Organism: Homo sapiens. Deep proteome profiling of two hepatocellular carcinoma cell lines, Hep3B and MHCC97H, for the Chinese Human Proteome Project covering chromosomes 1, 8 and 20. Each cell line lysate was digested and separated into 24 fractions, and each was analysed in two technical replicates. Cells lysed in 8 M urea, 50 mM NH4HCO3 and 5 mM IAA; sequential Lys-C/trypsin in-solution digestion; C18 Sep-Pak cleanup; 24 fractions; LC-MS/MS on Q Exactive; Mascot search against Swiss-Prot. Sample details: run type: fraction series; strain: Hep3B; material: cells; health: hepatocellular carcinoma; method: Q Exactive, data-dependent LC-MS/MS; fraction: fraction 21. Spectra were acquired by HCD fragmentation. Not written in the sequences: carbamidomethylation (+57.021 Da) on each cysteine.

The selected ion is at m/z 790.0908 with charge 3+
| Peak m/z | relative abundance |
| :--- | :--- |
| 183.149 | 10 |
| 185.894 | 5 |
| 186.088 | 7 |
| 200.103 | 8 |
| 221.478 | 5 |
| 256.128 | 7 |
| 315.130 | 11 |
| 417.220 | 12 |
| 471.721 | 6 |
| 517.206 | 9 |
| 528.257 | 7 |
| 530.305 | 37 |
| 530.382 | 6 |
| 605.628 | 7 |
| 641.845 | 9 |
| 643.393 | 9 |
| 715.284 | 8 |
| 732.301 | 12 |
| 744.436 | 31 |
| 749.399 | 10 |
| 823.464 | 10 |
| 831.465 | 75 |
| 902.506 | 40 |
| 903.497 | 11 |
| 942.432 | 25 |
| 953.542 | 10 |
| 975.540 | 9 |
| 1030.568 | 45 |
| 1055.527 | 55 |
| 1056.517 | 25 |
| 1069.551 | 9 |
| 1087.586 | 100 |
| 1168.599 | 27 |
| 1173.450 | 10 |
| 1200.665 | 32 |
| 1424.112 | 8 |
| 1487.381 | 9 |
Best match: NAQ(+0.98)MAQSPILLLGGAASTLLQNR (65%); or N(+0.98)AQMAQSPILLLGGAASTLLQNR (30%)
The peaks do not settle the modification site.
Ion assignments (best match): 417.220: y3 | 530.305: y4 | 643.393: y5 | 744.436: y6 | 831.465: y7 | 902.506: y8 | 1030.568: y10 | 1087.586: y11 | 1200.665: y12 | 186.088: b2 | 315.130: b3 | 517.206: b5 | 732.301: b7 | 942.432: b9 | 1055.527: b10 | 1168.599: b11 | 953.542: y19-NH3 2+ | 715.284: b7-NH3 | 200.103: internal AQ